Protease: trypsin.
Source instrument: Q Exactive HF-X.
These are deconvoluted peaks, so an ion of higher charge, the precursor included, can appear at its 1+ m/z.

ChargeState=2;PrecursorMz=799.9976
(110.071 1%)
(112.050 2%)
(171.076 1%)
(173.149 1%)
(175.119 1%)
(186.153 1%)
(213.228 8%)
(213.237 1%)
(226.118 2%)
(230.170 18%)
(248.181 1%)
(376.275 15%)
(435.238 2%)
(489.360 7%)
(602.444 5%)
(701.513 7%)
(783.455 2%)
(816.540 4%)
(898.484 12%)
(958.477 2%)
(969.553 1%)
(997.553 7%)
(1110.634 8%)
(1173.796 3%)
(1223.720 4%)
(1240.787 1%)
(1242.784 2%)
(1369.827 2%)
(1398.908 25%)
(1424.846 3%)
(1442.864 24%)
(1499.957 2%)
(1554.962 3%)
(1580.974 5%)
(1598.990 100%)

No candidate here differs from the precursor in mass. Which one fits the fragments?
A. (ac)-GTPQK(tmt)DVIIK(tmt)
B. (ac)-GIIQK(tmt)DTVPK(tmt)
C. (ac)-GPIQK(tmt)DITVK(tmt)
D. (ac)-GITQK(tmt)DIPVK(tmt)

A, sequence (ac)-GTPQK(tmt)DVIIK(tmt). The matched b and y ions number 13 for A, 3 for B, 3 for C and 3 for D.

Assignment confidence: firm, 99%
Explained peaks:
230.17,cleaved tag
376.28,y1
489.36,y2
602.44,y3
701.51,y4
783.46,b5
816.54,y5
898.48,b6
969.55,a7
997.55,b7
1110.63,b8
1173.80,y6
1223.72,b9
1398.91,y8
1499.96,y9
1598.99,precursor